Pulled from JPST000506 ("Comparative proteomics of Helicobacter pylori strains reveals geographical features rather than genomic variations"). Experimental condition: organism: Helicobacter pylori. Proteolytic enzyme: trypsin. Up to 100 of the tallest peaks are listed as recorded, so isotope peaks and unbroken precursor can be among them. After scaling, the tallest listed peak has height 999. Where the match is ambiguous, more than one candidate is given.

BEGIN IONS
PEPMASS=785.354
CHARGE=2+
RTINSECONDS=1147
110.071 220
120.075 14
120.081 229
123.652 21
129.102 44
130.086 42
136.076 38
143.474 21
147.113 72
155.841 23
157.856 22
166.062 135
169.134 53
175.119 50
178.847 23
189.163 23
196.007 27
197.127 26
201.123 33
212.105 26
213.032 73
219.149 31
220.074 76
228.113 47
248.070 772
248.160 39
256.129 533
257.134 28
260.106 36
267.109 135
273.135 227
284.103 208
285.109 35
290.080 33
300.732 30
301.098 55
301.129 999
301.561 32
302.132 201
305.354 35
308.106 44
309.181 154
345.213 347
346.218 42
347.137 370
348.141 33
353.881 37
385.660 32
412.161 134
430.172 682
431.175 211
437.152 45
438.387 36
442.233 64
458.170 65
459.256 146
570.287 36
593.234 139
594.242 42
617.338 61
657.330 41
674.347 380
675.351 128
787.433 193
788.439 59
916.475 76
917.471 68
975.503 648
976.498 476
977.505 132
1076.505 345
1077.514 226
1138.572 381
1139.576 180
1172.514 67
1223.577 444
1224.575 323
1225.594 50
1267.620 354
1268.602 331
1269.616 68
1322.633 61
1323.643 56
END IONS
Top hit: SC[Carbamidomethyl]VFC[Carbamidomethyl]EISQNPTK
Chance of being right: 99%
Monoisotopic mass: 1568.6963 Da; Intensity explained: 38%; Cleavages seen: 10 of 12; Stretches of unproven order: S1-C2, S8-Q9
Fragment annotation:
ion	m/z
F immonium	120.08
y(1)-H2O	129.10
y(1)-NH3	130.09
y(1)	147.11
a(2)	220.07
b(2)	248.07
y(2)	248.16
y(3)	345.21
y(3) isotope	346.22
b(3)	347.14
b(3) isotope	348.14
internal FC[Carbamidomethyl]E	437.15
y(4)-NH3	442.23
y(4)	459.26
y(5)-NH3	570.29
y(6)	674.35
y(6) isotope	675.35
y(7)	787.43
y(7) isotope	788.44
y(8)	916.48
y(8) isotope	917.47
y(9)	1076.51
y(9) isotope	1077.51
y(10)	1223.58
y(10) isotope	1224.58
y(11)	1322.63
y(11) isotope	1323.64